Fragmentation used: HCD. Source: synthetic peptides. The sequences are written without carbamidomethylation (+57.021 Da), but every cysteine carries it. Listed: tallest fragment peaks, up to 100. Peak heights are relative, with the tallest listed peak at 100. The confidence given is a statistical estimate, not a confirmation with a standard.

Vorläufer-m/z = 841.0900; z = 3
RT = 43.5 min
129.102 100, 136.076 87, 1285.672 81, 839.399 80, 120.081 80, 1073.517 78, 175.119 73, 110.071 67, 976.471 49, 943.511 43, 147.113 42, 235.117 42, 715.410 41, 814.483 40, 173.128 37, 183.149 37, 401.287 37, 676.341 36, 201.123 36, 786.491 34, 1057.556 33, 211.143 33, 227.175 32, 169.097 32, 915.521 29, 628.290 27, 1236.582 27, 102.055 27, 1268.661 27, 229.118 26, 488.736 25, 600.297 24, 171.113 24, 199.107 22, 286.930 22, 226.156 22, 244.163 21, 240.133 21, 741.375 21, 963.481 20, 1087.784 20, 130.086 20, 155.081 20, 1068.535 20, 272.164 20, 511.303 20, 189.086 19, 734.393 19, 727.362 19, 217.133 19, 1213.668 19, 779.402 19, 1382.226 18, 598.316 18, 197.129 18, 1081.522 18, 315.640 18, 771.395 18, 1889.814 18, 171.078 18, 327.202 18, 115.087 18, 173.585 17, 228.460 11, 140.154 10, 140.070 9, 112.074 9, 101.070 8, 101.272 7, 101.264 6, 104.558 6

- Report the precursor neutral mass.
  Neutral mass = 3 × (m/z − 1.00728) = 2520.248 Da.

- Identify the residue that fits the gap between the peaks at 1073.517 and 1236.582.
  Taking the difference yields 163.065, in agreement with tyrosine (Y), residue mass 163.063.

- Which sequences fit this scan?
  {"RSILSGTVENIDYPHYCDLLR": "high, 99%"}

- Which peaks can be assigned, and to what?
  - 175.119: y1
- 401.287: y3
- 676.341: y5
- 839.399: y6
- 976.471: y7
- 488.736: y7^2
- 1073.517: y8
- 1236.582: y9
- 715.410: b7
- 814.483: b8
- 943.511: b9
- 1057.556: b10
- 1285.672: b12
- 1268.661: b12-NH3
- 915.521: a9
- 102.055: imm(E)
- 110.071: imm(H)
- 136.076: imm(Y)

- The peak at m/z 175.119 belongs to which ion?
  The ion observed at m/z 175.119 is y1. It represents the last residue (R), charge 1+.

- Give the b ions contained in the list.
  b7, b8, b9, b10 and b12.

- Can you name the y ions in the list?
  y1, y3, y5, y6, y7, y8 and y9.

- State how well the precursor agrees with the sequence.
  Expected m/z 841.0883; deviation +2.0 ppm.